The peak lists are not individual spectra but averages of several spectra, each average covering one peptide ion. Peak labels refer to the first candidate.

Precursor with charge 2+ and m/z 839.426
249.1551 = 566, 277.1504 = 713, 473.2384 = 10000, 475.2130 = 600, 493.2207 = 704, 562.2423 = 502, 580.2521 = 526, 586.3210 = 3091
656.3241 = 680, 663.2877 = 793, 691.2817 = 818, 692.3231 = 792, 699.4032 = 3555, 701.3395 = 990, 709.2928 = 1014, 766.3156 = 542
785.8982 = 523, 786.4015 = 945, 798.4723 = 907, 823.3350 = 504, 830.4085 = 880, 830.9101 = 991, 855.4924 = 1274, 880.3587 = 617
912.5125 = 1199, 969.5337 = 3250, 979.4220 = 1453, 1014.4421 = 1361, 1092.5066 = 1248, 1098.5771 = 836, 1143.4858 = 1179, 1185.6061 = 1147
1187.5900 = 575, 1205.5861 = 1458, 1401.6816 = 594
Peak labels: y5 = 473.2384, y6 = 586.3210, y7 = 699.4032, y8 = 798.4723, y9 = 855.4924, y10 = 912.5125, y11 = 969.5337, y12 = 1098.5771, y13 = 1185.6061, y15 = 1401.6816, y15²⁺ = 701.3395, b2 = 277.1504, b4 = 493.2207, b5 = 580.2521, b6 = 709.2928, b7 = 766.3156, b8 = 823.3350, b9 = 880.3587, b10 = 979.4220, b11 = 1092.5066, b12 = 1205.5861, b4-H2O = 475.2130, b5-H2O = 562.2423, b6-H2O = 691.2817, a2 = 249.1551, p-H2O²⁺ = 830.4085, p-H2O²⁺ M+1 = 830.9101
Proposed sequence: YLSESEGGGVLLPSGGR
Probability: 99%
Other contenders: none found
Chemical formula: C72H116N20O26
Monoisotopic mass: 1676.8370 Da
Cleavages seen: 10 of 16

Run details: Source organism: Zea mays. Fragmentation was done with CID.